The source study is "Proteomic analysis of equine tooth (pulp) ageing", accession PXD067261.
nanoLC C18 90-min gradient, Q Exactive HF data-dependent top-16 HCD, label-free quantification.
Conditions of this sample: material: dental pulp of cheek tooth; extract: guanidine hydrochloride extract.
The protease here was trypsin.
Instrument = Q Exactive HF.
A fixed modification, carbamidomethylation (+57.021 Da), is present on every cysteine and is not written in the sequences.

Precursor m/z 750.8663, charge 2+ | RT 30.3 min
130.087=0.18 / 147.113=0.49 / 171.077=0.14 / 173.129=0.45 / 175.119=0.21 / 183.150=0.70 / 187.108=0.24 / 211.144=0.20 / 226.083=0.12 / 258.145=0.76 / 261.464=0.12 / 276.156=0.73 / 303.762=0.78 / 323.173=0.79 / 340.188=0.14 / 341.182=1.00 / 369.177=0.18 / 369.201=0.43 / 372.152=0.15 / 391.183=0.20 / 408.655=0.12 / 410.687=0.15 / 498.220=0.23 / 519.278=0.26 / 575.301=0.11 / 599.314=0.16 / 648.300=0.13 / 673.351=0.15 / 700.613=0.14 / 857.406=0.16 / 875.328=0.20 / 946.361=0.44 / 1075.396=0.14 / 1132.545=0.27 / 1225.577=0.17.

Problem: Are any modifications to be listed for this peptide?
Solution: Yes. The peptide carries the following: cyclisation to pyroglutamate on the N-terminus.

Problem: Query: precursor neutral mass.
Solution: The neutral mass is 1499.718 Da, from (m/z − 1.00728) × 2.

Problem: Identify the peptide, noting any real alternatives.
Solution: [-17.0265]-QGSIEENQIKDEK - near certain, 99%

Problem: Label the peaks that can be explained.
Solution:
- y1-NH3, 130.087
- y1, 147.113
- y2-H2O, 258.145
- y2, 276.156
- a4, 341.182
- b4, 369.177
- int(ENQ), 372.152
- y3, 391.183
- b5, 498.220
- y4, 519.278
- y9, 1132.545
- b11, 1225.577

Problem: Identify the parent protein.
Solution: Caldesmon 1 (CALD1, A0A3Q2HWP2), residues 200 to 212.

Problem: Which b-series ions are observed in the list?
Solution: b4, b5 and b11.